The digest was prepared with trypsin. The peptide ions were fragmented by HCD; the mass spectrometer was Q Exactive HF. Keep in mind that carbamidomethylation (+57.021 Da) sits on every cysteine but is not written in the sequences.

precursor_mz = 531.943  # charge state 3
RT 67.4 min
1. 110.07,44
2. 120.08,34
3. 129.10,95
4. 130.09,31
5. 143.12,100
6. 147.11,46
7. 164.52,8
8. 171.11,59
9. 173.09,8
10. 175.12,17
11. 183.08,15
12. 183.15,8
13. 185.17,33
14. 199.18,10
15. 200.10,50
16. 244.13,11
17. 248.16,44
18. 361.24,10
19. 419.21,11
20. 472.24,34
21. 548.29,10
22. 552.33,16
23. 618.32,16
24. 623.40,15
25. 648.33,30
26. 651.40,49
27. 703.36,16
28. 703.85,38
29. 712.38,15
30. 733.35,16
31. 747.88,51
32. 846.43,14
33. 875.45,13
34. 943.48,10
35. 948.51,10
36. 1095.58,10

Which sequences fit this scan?
VAQAEFDKQSEITK - 99%

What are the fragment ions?
143.12: a2
129.10: y1-H2O
171.11: b2
747.88: y13++
200.10: int(AQ)
147.11: y1
248.16: y2
703.85: y12-NH3++
120.08: imm. F
130.09: y1-NH3
648.33: y11++
703.36: y12-H2O++
244.13: int(DK)
948.51: y8
1095.58: y9
548.29: y9++
361.24: y3

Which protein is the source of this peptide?
SH3 domain-containing GRB2-like protein B1 (CELE_F35A5.8, Q20005), residues 209 to 222.